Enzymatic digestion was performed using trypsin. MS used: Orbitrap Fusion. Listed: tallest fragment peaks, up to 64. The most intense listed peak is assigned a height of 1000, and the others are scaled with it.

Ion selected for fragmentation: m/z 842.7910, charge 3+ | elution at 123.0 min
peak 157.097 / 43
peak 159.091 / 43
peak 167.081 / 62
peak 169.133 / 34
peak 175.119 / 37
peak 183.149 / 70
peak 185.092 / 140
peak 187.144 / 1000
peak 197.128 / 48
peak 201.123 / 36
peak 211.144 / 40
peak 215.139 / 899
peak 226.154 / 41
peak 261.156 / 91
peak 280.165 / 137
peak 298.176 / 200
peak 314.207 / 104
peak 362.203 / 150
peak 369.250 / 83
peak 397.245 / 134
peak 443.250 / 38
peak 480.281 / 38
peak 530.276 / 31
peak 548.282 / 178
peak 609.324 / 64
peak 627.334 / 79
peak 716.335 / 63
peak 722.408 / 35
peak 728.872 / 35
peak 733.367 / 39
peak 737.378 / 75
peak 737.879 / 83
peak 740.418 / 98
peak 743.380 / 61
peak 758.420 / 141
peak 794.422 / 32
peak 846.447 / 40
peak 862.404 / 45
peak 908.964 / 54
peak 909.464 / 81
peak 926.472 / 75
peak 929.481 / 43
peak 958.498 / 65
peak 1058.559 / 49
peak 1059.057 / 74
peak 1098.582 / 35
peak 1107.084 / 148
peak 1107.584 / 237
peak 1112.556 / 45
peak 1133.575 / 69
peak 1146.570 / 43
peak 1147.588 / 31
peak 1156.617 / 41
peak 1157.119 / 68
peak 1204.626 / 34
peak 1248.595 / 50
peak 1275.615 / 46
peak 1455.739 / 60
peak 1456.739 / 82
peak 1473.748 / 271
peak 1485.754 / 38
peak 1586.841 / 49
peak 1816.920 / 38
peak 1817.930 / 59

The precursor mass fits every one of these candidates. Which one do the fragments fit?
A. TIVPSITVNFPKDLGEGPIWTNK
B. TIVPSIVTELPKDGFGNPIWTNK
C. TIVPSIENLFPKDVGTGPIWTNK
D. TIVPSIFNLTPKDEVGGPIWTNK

The answer is B. Compare the matched b and y ions: 10 for A, 18 for B, 11 for C and 10 for D.

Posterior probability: 0.99
Explained peaks:
157.10,int PS-CO
159.09,imm. W
167.08,int PS-H2O
183.15,int LP-CO
185.09,int PS
187.14,a2
197.13,b2-H2O
201.12,int SI
211.14,int LP
215.14,b2
226.15,int PK
261.16,y2
280.17,int PSI-H2O
298.18,int PSI
314.21,b3
362.20,y3
397.25,int IVPS
443.25,int IVTE
480.28,b5-H2O
530.28,y4-H2O
548.28,y4
627.33,int PSIVTE
737.38,y13²⁺
737.88,y13²⁺ 13C
758.42,y6
908.96,y16²⁺
909.46,y16²⁺ 13C
929.48,y8
958.50,y17²⁺
1058.56,y19²⁺
1059.06,y19²⁺ 13C
1107.08,y20²⁺
1107.58,y20²⁺ 13C
1133.58,y10
1156.62,y21²⁺
1157.12,y21²⁺ 13C
1248.60,y11
1455.74,y13-H2O
1456.74,y13-H2O 13C
1473.75,y13
1586.84,y14
1816.92,y16
1817.93,y16 13C
Probable co-eluting peptide: KAPIENWIQLAMDR, charge 2, m/z 842.94; its peaks: y1 175.12, y6 733.37, y7 846.45, y9 1146.57, y10 1275.62, y12 1485.75